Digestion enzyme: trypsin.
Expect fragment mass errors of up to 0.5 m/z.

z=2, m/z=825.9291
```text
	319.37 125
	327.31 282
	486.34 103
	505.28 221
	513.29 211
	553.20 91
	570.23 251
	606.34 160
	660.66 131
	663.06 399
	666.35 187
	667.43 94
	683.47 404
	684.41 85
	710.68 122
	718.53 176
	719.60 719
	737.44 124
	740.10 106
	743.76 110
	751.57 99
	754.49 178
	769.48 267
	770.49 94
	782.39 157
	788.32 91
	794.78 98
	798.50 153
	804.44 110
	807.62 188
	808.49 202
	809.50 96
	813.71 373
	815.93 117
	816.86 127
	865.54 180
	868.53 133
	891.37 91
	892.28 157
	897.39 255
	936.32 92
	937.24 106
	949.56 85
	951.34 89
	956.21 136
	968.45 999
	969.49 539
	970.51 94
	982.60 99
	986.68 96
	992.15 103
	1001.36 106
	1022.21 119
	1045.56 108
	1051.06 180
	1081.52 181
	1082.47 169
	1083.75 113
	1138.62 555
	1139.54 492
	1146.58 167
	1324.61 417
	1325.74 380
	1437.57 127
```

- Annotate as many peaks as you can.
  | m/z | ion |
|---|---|
| 319.37 | y3 |
| 505.28 | y5 |
| 606.34 | y6 |
| 769.48 | y7 |
| 897.39 | y8 |
| 968.45 | y9 |
| 1081.52 | y10 |
| 1138.62 | y11 |
| 1324.61 | y12 |
| 663.06 | y12 2+ |
| 1437.57 | y13 |
| 719.60 | y13 2+ |
| 327.31 | b3 |
| 513.29 | b4 |
| 570.23 | b5 |
| 683.47 | b6 |
| 754.49 | b7 |
| 1045.56 | b9 |
| 1146.58 | b10 |
| 553.20 | b5-NH3 |
| 666.35 | b6-NH3 |
| 737.44 | b7-NH3 |
| 865.54 | b8-NH3 |
| 816.86 | p-H2O 2+ |
| 667.43 | b6-NH3 M+1 |
| 684.41 | b6 M+1 |
| 770.49 | y7 M+1 |
| 969.49 | y9 M+1 |
| 1139.54 | y11 M+1 |
| 1325.74 | y12 M+1 |

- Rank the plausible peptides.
    NVIWGIAQYTDATAK (prob. 0.99)